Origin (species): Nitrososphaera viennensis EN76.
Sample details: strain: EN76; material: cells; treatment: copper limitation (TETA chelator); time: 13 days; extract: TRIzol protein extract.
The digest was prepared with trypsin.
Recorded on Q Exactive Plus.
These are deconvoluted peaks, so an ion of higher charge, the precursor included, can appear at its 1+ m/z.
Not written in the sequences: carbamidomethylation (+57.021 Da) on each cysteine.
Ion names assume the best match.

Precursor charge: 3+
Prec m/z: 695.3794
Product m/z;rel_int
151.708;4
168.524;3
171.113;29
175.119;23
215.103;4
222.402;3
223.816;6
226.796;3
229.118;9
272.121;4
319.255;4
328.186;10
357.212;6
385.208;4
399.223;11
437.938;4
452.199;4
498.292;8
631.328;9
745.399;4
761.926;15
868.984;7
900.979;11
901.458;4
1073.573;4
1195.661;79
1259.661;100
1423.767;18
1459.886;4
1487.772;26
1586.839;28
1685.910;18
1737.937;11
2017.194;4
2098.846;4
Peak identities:
- 175.12: y1 +R
- 1259.66: y10
- 1487.77: y12 +ID
- 1586.84: y13 +V
- 1685.91: y14 +V
- 900.98: y15++ +D
- 171.11: b2 +GI
- 399.22: b4 +ID
- 498.29: b5 +V
- 1195.66: y10-CH4SO
- 1423.77: y12-CH4SO
- 215.10: internal DV
- 229.12: internal ID
- 328.19: internal IDV
Top candidate: GIIDVVIDPMETRPM(+15.99)IIR
Probability: 55%
Also possible: GIIDVVIDPM(+15.99)ETRPMIIR, 30%
The fragments leave the site open.